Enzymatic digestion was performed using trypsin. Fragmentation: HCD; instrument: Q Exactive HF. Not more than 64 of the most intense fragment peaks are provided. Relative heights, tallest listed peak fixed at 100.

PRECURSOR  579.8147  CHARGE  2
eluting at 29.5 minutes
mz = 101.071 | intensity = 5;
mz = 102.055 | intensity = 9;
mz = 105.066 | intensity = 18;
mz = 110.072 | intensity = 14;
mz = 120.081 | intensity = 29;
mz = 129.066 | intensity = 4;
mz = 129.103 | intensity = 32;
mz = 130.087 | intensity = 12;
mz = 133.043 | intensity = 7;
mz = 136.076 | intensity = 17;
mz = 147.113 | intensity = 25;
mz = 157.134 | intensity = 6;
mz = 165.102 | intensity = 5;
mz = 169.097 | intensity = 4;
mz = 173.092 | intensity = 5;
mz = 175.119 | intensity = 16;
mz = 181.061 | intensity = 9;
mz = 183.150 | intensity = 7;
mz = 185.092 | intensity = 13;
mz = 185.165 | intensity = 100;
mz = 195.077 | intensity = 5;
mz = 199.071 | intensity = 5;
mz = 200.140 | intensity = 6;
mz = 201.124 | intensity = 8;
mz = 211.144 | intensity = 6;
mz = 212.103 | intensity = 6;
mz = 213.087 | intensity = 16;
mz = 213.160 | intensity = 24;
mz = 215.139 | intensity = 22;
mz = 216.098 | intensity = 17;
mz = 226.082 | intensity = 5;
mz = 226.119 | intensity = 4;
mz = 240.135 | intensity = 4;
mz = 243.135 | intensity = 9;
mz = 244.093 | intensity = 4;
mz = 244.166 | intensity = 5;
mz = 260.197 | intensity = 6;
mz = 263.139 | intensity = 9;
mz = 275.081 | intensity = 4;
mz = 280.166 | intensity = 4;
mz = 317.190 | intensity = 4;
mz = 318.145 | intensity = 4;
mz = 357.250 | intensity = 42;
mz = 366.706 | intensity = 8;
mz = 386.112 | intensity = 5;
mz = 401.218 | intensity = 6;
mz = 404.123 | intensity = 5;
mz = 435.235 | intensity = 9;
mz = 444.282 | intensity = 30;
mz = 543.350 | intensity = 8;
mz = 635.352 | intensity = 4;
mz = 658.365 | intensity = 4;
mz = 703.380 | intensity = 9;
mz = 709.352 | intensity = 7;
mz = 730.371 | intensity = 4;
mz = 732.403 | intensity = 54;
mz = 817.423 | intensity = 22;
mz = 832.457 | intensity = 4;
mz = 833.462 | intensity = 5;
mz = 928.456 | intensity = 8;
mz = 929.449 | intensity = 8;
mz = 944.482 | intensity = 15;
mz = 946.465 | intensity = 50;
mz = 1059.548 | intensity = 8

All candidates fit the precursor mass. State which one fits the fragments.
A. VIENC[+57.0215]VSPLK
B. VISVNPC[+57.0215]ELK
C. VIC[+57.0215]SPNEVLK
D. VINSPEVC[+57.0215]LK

Chosen: A (VIENC[+57.0215]VSPLK). Series b and y, matched ions: 10 for A, 5 for B, 5 for C and 5 for D.

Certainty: 0.99
Annotation:
147.113	y1
260.197	y2
357.250	y3
444.282	y4
543.350	y5
703.380	y6
817.423	y7
946.465	y8
1059.548	y9
213.160	b2
129.103	y1-H2O
130.087	y1-NH3
928.456	y8-H2O
185.165	a2
183.150	internal PL-CO
185.092	internal SP
211.144	internal PL
215.139	internal IE-CO
216.098	internal EN-CO
226.082	internal EN-H2O
243.135	internal IE
244.093	internal EN
275.081	internal NC[+57.0215]
386.112	internal ENC[+57.0215]-H2O
404.123	internal ENC[+57.0215]
102.055	E immonium
133.043	C(cam) immonium